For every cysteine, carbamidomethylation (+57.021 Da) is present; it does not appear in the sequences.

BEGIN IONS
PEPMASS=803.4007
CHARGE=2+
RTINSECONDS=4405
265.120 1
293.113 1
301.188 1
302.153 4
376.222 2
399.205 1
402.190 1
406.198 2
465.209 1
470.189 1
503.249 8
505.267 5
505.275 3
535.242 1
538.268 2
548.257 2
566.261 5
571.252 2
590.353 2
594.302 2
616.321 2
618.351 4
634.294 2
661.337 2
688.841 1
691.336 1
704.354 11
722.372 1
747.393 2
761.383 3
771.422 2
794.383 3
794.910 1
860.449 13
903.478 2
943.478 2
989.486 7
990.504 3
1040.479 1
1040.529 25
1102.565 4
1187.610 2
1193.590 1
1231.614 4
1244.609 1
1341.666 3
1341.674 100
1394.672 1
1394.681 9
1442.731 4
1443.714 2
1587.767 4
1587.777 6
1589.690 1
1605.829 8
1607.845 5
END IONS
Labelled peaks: 265.12 b2, 301.19 y3, 538.27 a5, 548.26 b5-H2O, 566.26 b5, 594.30 y11²⁺, 771.42 y7, 794.38 precursor-H2O²⁺, 943.48 y9, 1040.53 y10, 1187.61 y11, 1244.61 y12, 1341.67 y13, 1442.73 y14
Potential peptides:
* YTPGFPGDLIEDGPK (confidence 99%)
Modifications: none; Molecular formula: C74H108N16O24; Calculated monoisotopic mass: 1604.7722 Da; Mass error: +9.1 ppm; Share of listed intensity explained: 20%; Cleavages seen: 8 of 14; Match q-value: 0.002; From protein: Virion protein (A0A6M4B7P5); Neutral mass: 1604.787 Da; Termini: one end was not made by the enzyme; Order not shown by the fragments: G7-D8, L9-D12, G13-K15

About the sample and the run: enzyme=trypsin. Measured on timsTOF HT.